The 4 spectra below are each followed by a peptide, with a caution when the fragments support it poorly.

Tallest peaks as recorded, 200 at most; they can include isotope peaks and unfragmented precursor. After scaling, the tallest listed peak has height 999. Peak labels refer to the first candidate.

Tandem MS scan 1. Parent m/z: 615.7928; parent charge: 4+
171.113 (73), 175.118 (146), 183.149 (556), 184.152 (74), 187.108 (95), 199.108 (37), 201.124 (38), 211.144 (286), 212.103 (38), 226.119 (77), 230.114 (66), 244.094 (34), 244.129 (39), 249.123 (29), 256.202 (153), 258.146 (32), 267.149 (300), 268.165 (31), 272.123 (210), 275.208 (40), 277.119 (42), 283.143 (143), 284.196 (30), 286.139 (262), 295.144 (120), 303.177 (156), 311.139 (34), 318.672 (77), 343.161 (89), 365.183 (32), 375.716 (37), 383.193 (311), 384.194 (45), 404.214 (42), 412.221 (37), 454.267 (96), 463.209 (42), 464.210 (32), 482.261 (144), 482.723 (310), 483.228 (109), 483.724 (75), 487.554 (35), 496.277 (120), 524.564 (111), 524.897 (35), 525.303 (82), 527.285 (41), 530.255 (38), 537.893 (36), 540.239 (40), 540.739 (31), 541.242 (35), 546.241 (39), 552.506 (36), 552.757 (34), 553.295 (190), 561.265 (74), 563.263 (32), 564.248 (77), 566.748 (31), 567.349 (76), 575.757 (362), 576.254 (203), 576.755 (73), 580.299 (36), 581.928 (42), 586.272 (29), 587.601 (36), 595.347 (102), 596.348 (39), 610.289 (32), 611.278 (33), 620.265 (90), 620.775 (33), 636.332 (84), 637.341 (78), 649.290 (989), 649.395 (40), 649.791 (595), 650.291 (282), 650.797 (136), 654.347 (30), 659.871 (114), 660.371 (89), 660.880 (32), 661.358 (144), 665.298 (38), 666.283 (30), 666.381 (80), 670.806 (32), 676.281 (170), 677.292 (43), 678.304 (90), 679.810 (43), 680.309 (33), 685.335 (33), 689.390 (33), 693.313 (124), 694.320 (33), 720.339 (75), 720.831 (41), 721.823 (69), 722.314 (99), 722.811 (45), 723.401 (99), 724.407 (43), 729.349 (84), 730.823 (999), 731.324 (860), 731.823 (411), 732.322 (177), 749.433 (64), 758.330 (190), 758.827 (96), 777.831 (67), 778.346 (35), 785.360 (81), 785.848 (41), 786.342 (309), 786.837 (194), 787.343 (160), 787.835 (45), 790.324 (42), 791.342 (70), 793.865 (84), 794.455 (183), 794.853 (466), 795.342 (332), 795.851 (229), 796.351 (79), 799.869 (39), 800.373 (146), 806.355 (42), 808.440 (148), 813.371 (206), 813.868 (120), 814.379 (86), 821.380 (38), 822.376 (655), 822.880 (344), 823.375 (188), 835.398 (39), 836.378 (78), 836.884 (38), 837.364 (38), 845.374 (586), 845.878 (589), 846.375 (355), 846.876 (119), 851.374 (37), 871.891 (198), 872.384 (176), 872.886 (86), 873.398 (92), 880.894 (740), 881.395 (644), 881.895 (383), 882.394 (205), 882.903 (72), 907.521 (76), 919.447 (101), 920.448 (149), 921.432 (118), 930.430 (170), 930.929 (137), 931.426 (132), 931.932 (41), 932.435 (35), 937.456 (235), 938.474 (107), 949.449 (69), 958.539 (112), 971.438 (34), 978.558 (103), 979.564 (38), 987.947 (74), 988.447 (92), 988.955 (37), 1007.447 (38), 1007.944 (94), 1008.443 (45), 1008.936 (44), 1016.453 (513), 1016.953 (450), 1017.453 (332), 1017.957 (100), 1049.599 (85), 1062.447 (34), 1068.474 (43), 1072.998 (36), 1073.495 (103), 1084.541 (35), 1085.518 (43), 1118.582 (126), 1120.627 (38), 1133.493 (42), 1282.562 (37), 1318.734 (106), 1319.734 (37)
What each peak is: nothing assigned
Match: unassigned

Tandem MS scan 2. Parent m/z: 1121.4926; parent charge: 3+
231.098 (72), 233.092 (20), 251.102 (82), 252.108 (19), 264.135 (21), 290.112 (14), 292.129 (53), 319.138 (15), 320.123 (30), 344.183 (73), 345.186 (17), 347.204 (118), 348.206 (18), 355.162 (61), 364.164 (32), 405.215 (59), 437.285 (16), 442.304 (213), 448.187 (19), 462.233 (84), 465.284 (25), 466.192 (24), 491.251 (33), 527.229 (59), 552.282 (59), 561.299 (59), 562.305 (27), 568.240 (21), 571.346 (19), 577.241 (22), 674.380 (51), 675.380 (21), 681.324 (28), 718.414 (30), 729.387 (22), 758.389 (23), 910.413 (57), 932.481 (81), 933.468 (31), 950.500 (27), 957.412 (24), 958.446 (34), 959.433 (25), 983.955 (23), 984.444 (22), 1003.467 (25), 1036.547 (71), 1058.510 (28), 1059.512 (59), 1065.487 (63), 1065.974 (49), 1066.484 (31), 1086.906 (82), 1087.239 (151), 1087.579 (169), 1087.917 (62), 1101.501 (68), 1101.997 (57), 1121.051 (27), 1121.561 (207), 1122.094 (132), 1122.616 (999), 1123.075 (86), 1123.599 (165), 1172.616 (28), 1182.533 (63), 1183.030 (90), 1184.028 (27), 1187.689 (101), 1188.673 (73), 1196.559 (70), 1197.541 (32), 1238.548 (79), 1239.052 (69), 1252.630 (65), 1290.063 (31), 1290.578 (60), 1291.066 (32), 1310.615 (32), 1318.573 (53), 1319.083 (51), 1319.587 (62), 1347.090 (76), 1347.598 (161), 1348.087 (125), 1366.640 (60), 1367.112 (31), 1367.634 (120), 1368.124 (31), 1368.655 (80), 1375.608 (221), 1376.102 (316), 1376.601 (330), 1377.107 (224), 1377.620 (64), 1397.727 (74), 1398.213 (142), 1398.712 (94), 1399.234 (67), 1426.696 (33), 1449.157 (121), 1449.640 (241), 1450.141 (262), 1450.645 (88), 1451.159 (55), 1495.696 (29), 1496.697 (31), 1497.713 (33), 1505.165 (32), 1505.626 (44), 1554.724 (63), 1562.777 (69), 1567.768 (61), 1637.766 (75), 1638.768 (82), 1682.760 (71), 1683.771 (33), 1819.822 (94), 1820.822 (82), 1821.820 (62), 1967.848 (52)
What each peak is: y3 = 347.20, y4 = 462.23, y5 = 561.30, y6 = 674.38, y9 = 1036.55, y10 = 1123.60, y11 = 1252.63, y12 = 1367.63, y13 = 1496.70, y14 = 1682.76, y15 = 1819.82, y15 2+ = 910.41, y16 2+ = 983.96, y17 2+ = 1065.49, y19 2+ = 1182.53, y21 2+ = 1290.06, y22 2+ = 1318.57, y23 2+ = 1347.09, y24 2+ = 1375.61, y25 2+ = 1449.16, b2 = 251.10, b4 = 466.19, y8-NH3 = 932.48, y24-NH3 2+ = 1367.11, b2-H2O = 233.09, b3-H2O = 320.12, b4-H2O = 448.19, b2 isotope = 252.11, y3 isotope = 348.21, y5 isotope = 562.31, y6 isotope = 675.38, y19 2+ isotope = 1183.03, y22 2+ isotope = 1319.08, y22 2+ 2nd isotope = 1319.59, y23 2+ isotope = 1347.60, y24 2+ isotope = 1376.10, y24 2+ 2nd isotope = 1376.60, y24 2+ 3rd isotope = 1377.11, y13 isotope = 1497.71, y14 isotope = 1683.77, y15 isotope = 1820.82, y15 2nd isotope = 1821.82
Match: YSSQFGGGSQYAYFHE[+57.0215]EDESSFQLVDTAR
Match confidence: 75%
Alternatives: YSSQFGGGSQYAYFH[+57.0215]EEDESSFQLVDTAR (10%)
Positional isomers that this scan does not fully resolve.
Taxon: Homo sapiens

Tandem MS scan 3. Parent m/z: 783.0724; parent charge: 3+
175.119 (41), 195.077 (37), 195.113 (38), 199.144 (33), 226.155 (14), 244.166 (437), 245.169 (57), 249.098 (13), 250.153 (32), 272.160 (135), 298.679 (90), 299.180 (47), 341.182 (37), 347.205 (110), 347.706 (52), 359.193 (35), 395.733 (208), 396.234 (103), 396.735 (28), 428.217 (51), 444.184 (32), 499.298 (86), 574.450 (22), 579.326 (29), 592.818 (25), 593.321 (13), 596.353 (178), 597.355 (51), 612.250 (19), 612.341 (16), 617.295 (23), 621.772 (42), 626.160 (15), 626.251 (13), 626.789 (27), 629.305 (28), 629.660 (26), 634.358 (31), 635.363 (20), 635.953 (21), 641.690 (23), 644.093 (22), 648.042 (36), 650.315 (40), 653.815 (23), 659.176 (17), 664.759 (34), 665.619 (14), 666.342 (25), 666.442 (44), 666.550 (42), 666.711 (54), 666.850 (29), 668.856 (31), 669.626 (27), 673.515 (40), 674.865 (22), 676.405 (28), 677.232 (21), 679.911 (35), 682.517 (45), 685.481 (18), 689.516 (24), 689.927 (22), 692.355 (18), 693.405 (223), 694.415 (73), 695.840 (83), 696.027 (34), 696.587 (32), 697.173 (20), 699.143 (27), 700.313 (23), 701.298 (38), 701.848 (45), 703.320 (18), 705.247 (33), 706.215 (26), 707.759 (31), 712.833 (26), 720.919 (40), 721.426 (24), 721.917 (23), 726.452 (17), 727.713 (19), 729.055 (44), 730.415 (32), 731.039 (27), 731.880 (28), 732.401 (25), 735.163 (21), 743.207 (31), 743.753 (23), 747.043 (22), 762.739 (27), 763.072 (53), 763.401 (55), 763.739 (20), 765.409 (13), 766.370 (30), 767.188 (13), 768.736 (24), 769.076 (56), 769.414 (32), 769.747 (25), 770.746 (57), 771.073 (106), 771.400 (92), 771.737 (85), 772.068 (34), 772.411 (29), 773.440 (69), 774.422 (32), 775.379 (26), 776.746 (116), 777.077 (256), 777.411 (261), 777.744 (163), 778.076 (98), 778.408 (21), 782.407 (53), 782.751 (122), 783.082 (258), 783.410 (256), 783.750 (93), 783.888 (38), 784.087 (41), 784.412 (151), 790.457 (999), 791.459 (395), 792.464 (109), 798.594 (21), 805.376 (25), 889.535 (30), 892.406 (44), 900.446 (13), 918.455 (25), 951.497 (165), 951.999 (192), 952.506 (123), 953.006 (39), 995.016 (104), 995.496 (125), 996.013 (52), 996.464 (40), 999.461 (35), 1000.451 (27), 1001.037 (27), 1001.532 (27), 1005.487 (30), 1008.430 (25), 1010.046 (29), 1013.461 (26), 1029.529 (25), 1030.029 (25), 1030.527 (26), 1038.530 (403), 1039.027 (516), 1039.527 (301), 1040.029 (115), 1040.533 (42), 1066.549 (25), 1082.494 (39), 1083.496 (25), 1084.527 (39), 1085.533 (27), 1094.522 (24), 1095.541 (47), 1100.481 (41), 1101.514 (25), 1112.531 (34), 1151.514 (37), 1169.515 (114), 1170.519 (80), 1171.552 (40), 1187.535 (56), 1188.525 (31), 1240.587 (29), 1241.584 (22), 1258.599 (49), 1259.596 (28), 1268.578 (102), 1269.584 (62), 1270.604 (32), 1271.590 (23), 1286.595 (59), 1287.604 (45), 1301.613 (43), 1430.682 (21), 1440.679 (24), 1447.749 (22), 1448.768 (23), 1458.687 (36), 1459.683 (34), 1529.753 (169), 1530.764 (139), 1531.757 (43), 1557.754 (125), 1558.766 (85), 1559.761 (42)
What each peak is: y1 = 175.12, y5 = 499.30, y5 2+ = 250.15, y6 = 596.35, y6 2+ = 298.68, y7 = 693.41, y7 2+ = 347.21, y8 = 790.46, y8 2+ = 395.73, y9 = 889.54, y15 = 1447.75, y19 2+ = 951.50, y20 2+ = 995.02, y21 2+ = 1038.53, b2 = 272.16, b3 = 359.19, b8 = 900.45, b12 = 1270.60, b14 = 1458.69, b15 = 1557.75, y6-NH3 = 579.33, y8-NH3 = 773.44, y14-H2O 2+ = 666.85, y21-H2O 2+ = 1029.53, b3-H2O = 341.18, b4-H2O = 428.22, b14-H2O = 1440.68, a2 = 244.17, a14 = 1430.68, a15 = 1529.75, precursor-H2O 3+ = 777.08, PP internal = 195.11, a2 isotope = 245.17, y6 2+ isotope = 299.18, y7 2+ isotope = 347.71, y8 2+ isotope = 396.23, y8 2+ 2nd isotope = 396.74, y6 isotope = 597.36, y7 isotope = 694.42, precursor-H2O 3+ isotope = 777.41, precursor-H2O 3+ 2nd isotope = 777.74, precursor-H2O 3+ 3rd isotope = 778.08, y8 isotope = 791.46, y8 2nd isotope = 792.46, y19 2+ isotope = 952.00, y19 2+ 2nd isotope = 952.51, y19 2+ 3rd isotope = 953.01, y21-H2O 2+ isotope = 1030.03, y21-H2O 2+ 2nd isotope = 1030.53, y21 2+ isotope = 1039.03, y21 2+ 2nd isotope = 1039.53, y21 2+ 3rd isotope = 1040.03, b14 isotope = 1459.68, a15 isotope = 1530.76, a15 2nd isotope = 1531.76, b15 isotope = 1558.77, b15 2nd isotope = 1559.76
Match: [+57.0215]-TLSSPSNRPSGETSVPPPPAVGR
Match confidence: 40%

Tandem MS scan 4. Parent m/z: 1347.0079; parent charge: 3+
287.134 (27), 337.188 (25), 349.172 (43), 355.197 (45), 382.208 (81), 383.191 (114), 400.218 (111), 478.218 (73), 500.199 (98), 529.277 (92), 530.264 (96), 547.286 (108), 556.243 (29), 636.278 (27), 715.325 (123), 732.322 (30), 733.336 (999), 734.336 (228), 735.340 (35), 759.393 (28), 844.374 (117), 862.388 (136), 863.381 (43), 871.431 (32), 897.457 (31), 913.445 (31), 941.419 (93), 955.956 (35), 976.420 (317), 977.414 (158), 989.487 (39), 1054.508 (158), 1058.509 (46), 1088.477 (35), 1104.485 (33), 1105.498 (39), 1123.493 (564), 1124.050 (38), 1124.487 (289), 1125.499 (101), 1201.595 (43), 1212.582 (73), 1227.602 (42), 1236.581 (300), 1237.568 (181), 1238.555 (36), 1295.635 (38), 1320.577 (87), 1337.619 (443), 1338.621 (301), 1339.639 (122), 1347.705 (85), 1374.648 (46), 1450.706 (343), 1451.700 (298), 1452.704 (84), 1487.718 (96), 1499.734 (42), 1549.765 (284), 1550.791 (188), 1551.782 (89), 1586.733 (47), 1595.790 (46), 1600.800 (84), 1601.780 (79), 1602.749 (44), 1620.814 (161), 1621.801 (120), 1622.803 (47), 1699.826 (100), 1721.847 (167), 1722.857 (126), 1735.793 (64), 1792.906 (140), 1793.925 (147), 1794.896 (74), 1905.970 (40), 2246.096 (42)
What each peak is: y3 = 349.17, y4 = 478.22, y6 = 636.28, y7 = 733.34, y8 = 862.39, y9 = 976.42, y10 = 1123.49, y11 = 1236.58, y12 = 1337.62, y13 = 1450.71, y14 = 1549.77, y15 = 1620.81, y16 = 1721.85, y17 = 1792.91, y18 = 1905.97, b3 = 287.13, b4 = 400.22, b5 = 547.29, b13 = 1487.72, b14 = 1600.80, b20 = 2246.10, y7-H2O = 715.33, y8-H2O = 844.37, y10-H2O = 1105.50, y12-NH3 = 1320.58, b4-H2O = 382.21, b4-NH3 = 383.19, b5-H2O = 529.28, b5-NH3 = 530.26, b16-NH3 2+ = 871.43, b19-NH3 2+ = 1058.51, PSAED internal = 500.20, y7 isotope = 734.34, y7 2nd isotope = 735.34, y10 isotope = 1124.49, y10 2nd isotope = 1125.50, y12 isotope = 1338.62, y13 isotope = 1451.70, y13 2nd isotope = 1452.70, y16 isotope = 1722.86, y17 isotope = 1793.93
Match: QASLFPDEKEDNLLGTTC[+57.0215]LIATAVITLFNEPSAEDSK with an M+1 precursor
Match confidence: 98%
Modifications: carbamidomethylation on C18
Taxon: Homo sapiens

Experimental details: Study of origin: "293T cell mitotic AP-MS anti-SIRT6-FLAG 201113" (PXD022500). Taxon: Homo sapiens. Recorded for this sample: strain: HEK293T; material: cells; treatment: paclitaxel (mitotic arrest); time: mitosis; medium: DMEM with 10% fetal bovine serum; extract: anti-FLAG immunoprecipitation, in-gel digest. The digesting enzyme was trypsin. MS/MS on Q Exactive HF, fragmentation by HCD.